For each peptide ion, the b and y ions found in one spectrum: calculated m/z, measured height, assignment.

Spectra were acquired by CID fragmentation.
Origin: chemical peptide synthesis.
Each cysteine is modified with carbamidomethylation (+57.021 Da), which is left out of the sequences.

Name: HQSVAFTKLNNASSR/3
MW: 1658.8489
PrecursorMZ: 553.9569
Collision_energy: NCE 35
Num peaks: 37
175.095 1 y(3)++
175.119 1 y(1)
262.135 1 b(5)++
262.151 1 y(2)
266.125 12 b(2)
349.183 5 y(3)
353.157 2 b(3)
381.199 2 y(7)++
386.193 3 b(7)++
420.220 8 y(4)
445.246 5 y(8)++
450.240 1 b(8)++
452.225 2 b(4)
495.770 10 y(9)++
506.782 9 b(9)++
523.262 8 b(5)
534.263 12 y(5)
563.804 2 b(10)++
569.304 6 y(10)++
604.823 14 y(11)++
620.825 2 b(11)++
648.306 25 y(6)
654.357 13 y(12)++
656.344 2 b(12)++
670.331 10 b(6)
697.873 100 y(13)++
699.860 2 b(13)++
743.376 3 b(14)++
761.390 71 y(7)
761.902 71 y(14)++
771.378 16 b(7)
889.485 5 y(8)
899.473 5 b(8)
990.533 1 y(9)
1012.557 1 b(9)
1137.601 1 y(10)
1208.638 1 y(11)

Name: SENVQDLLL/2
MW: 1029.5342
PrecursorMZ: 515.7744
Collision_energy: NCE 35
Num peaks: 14
217.082 4 b(2)
245.186 29 y(2)
331.125 5 b(3)
358.270 9 y(3)
430.193 54 b(4)
473.297 63 y(4)
558.252 63 b(5)
601.356 57 y(5)
673.279 14 b(6)
700.424 2 y(6)
786.363 65 b(7)
814.467 2 y(7)
899.447 100 b(8)
943.509 1 y(8)

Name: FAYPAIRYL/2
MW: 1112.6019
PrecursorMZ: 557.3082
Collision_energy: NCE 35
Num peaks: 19
219.113 11 b(2)
295.165 3 y(2)
318.197 1 y(5)++
366.724 9 y(6)++
382.176 31 b(3)
410.229 1 b(7)++
448.255 69 y(7)++
451.266 8 y(3)
479.229 2 b(4)
491.761 16 b(8)++
550.266 2 b(5)
564.350 3 y(4)
635.388 5 y(5)
663.350 5 b(6)
732.440 100 y(6)
819.451 4 b(7)
895.504 11 y(7)
966.541 1 y(8)
982.515 1 b(8)

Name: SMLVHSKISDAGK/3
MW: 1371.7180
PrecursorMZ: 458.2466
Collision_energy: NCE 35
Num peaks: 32
138.089 1 y(3)++
147.113 1 y(1)
204.134 1 y(2)
219.080 9 b(2)
239.119 1 y(5)++
275.171 7 y(3)
295.661 1 y(6)++
328.165 1 b(6)++
332.164 2 b(3)
359.708 1 y(7)++
390.198 1 y(4)
392.213 1 b(7)++
403.224 3 y(8)++
431.232 3 b(4)
448.755 2 b(8)++
471.754 8 y(9)++
477.230 3 y(5)
492.271 1 b(9)++
521.288 18 y(10)++
549.784 10 b(10)++
577.830 100 y(11)++
585.303 1 b(11)++
590.314 3 y(6)
613.814 1 b(12)++
643.350 5 y(12)++
655.323 1 b(6)
718.409 1 y(7)
783.418 1 b(7)
805.441 1 y(8)
896.502 1 b(8)
942.500 1 y(9)
983.534 1 b(9)

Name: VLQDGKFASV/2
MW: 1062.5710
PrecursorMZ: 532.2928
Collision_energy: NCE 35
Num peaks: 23
205.118 17 y(2)
213.160 22 b(2)
276.155 4 y(3)
276.163 4 y(5)++
321.184 1 b(6)++
341.218 18 b(3)
362.187 3 y(7)++
423.224 14 y(4)
426.217 70 y(8)++
430.237 4 b(8)++
456.245 16 b(4)
473.753 100 b(9)++
482.759 26 y(9)++
513.267 7 b(5)
551.319 5 y(5)
608.340 16 y(6)
641.362 8 b(6)
723.367 44 y(7)
788.430 8 b(7)
851.426 44 y(8)
859.467 25 b(8)
946.499 18 b(9)
964.510 4 y(9)

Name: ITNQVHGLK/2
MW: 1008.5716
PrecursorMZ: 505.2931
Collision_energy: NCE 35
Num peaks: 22
147.113 2 y(1)
215.139 14 b(2)
260.197 3 y(2)
277.176 1 y(5)++
317.218 36 y(3)
329.182 2 b(3)
341.206 3 y(6)++
347.188 1 b(6)++
375.698 1 b(7)++
398.227 66 y(7)++
432.240 2 b(8)++
448.751 100 y(8)++
454.277 51 y(4)
457.241 13 b(4)
553.346 27 y(5)
556.309 9 b(5)
681.404 20 y(6)
693.368 37 b(6)
750.389 5 b(7)
795.447 76 y(7)
863.473 26 b(8)
896.495 14 y(8)

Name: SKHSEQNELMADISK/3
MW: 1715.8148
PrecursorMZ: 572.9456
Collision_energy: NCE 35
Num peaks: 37
216.134 6 b(2)
220.616 1 b(4)++
234.145 4 y(2)
267.150 1 y(5)++
285.138 1 b(5)++
332.670 3 y(6)++
347.229 17 y(3)
349.167 2 b(6)++
353.193 2 b(3)
389.212 10 y(7)++
406.188 10 b(7)++
440.225 6 b(4)
453.734 22 y(8)++
462.256 28 y(4)
470.710 57 b(8)++
510.755 7 y(9)++
527.252 89 b(9)++
533.293 41 y(5)
592.772 17 b(10)++
628.290 9 b(11)++
639.306 2 y(11)++
664.333 100 y(6)
682.822 5 y(12)++
685.804 25 b(12)++
697.326 9 b(6)
742.346 11 b(13)++
751.351 27 y(13)++
777.417 66 y(7)
785.862 8 b(14)++
811.369 2 b(7)
815.399 1 y(14)++
906.460 8 y(8)
940.412 7 b(8)
1020.503 4 y(9)
1053.496 4 b(9)
1148.562 1 y(10)
1277.604 1 y(11)

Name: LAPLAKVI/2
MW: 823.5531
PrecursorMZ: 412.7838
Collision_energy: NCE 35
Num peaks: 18
132.102 1 y(1)
185.128 10 b(2)
231.170 1 y(2)
272.197 1 y(5)++
282.181 1 b(3)
297.702 1 b(6)++
320.723 100 y(6)++
347.237 1 b(7)++
356.242 1 y(7)++
359.265 1 y(3)
395.265 1 b(4)
430.302 3 y(4)
466.302 1 b(5)
543.386 1 y(5)
594.397 2 b(6)
640.439 31 y(6)
693.466 5 b(7)
711.476 1 y(7)

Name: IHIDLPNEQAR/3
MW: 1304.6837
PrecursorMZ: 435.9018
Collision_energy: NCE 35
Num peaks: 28
175.119 6 y(1)
187.611 1 y(3)++
240.134 1 b(4)++
246.156 20 y(2)
251.150 4 b(2)
252.132 3 y(4)++
296.676 4 b(5)++
345.203 29 b(6)++
357.680 65 y(6)++
364.234 1 b(3)
374.215 29 y(3)
402.224 27 b(7)++
414.222 1 y(7)++
466.745 35 b(8)++
471.736 1 y(8)++
479.261 8 b(4)
503.257 25 y(4)
528.278 3 y(9)++
530.775 9 b(9)++
566.293 6 b(10)++
592.345 100 b(5)
596.807 1 y(10)++
617.300 22 y(5)
689.398 1 b(6)
714.353 2 y(6)
803.441 6 b(7)
932.484 1 b(8)
942.464 1 y(8)